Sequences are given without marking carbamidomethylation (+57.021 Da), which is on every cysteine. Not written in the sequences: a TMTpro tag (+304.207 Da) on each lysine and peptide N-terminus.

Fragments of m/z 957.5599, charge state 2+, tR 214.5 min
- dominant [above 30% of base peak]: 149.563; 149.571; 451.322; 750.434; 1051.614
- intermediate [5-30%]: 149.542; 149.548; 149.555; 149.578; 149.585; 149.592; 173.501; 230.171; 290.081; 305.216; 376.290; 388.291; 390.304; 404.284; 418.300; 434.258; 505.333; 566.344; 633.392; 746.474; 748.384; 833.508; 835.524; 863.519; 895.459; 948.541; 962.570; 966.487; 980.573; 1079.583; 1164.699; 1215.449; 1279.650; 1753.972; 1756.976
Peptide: VTAGISFAIPSDK 0.99
Error: -3.5 ppm; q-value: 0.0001; From protein: Serine protease HTRA1 (Htra1, Q9R118); Taxon: Mus musculus
Peak annotations: intact tag at 305.22 | a1 at 376.29 | b1 at 404.28 | y1 at 451.32 | b2 at 505.33 | y2 at 566.34 | b4 at 633.39 | b5 at 746.47 | y4 at 750.43 | b6 at 833.51 | y5 at 863.52 | b7-18 at 962.57 | b7 at 980.57 | b8 at 1051.61 | b9 at 1164.70
Probable second peptide in the scan: EQADFAIEALAK (2+, m/z 957.55): b4 at 748.38 | y5 at 835.52 | b6 at 966.49 | b9 at 1279.65

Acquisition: The sample was obtained from Mus musculus. Protein digestion was performed with trypsin. Spectra from Orbitrap Fusion, fragmentation method HCD.